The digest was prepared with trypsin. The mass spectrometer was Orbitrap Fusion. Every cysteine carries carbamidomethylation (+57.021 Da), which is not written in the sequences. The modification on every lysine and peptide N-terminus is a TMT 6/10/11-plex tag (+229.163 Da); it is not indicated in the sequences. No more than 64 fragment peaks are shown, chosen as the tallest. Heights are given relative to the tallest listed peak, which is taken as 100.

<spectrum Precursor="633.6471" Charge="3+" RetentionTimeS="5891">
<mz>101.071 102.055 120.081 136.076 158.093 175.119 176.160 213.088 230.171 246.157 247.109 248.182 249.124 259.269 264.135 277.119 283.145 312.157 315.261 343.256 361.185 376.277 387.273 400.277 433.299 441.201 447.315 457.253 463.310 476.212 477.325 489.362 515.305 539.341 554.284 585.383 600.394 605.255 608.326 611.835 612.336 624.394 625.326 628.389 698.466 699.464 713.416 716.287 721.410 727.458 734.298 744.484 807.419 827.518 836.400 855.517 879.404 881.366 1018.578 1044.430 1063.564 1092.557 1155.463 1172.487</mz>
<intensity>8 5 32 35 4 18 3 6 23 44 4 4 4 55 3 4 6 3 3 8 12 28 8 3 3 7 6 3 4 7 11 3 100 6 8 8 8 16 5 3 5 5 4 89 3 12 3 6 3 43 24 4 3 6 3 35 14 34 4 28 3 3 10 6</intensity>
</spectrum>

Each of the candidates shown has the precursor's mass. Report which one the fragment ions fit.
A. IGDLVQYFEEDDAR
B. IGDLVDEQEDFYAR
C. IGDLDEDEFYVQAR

A, peptide IGDLVQYFEEDDAR. Count the b and y ions that match: 16 for A, 8 for B and 6 for C.

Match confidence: 99%
Peak labels: 101.071 -> immonium Q; 102.055 -> immonium E; 120.081 -> immonium F; 136.076 -> immonium Y; 158.093 -> y(1)-NH3; 175.119 -> y(1); 230.171 -> whole tag; 246.157 -> y(2); 249.124 -> int(FE-CO); 277.119 -> int(FE); 315.261 -> a(1); 343.256 -> b(1); 361.185 -> y(3); 400.277 -> b(2); 476.212 -> y(4); 515.305 -> b(3); 600.394 -> a(4); 605.255 -> y(5); 628.389 -> b(4); 699.464 -> a(5); 716.287 -> y(6)-H2O; 727.458 -> b(5); 734.298 -> y(6); 827.518 -> a(6); 855.517 -> b(6); 881.366 -> y(7); 1018.578 -> b(7); 1044.430 -> y(8); 1155.463 -> y(9)-NH3; 1172.487 -> y(9)